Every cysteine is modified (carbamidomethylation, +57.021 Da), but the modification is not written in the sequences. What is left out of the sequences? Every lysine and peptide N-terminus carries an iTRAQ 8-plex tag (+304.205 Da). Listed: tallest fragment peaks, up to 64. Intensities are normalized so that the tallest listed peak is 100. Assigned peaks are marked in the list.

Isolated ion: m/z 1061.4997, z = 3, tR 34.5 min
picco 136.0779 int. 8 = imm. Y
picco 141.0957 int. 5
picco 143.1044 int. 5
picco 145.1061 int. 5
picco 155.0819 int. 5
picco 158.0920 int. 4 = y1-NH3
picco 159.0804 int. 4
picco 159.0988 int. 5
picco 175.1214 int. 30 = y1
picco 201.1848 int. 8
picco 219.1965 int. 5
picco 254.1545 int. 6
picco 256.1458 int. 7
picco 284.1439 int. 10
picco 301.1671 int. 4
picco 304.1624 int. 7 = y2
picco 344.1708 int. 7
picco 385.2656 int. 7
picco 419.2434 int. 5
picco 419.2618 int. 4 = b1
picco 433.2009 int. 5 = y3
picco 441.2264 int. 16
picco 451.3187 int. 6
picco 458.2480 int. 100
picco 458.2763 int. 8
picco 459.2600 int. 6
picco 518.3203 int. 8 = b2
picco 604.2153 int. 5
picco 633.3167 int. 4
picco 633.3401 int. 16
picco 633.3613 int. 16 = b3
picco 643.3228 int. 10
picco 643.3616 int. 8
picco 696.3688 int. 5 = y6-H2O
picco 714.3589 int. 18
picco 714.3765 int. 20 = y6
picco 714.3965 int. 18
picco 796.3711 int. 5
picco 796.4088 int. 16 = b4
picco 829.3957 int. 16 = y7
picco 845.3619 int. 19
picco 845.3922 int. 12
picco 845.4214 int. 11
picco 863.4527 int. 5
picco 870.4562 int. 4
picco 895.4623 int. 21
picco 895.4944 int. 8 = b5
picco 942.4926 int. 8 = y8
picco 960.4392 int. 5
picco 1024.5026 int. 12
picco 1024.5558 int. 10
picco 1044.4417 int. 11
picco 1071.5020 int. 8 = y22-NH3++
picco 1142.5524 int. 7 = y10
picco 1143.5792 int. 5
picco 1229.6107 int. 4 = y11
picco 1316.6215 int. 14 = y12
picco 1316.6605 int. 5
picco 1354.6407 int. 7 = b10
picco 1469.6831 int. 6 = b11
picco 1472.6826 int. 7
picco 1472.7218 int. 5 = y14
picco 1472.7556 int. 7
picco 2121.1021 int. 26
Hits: {"NVDYVEGSGEDAGLGVSSAELDAPLEER": 0.99}
PTMs: only the fixed ones
Chemical formula: C127[13C]7H212N35[15N]O53
Calculated mass: 3181.5206 Da
Explained intensity: 30%
Bonds covered: 17 of 27
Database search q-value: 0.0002
Observed mass: 3181.477 Da
Order taken from the database: E6-E10, A12-L14, G15-V16, A19-E20, A23-L25

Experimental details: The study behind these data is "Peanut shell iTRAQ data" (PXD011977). Species sampled: Arachis hypogaea. The sample: run type: fraction series; material: shell; extract: high-pH reversed-phase peptide fraction; itraq channels: mixed treatment conditions. The peptides come from proteins digested with trypsin. Mass spectrometer used: TripleTOF 5600.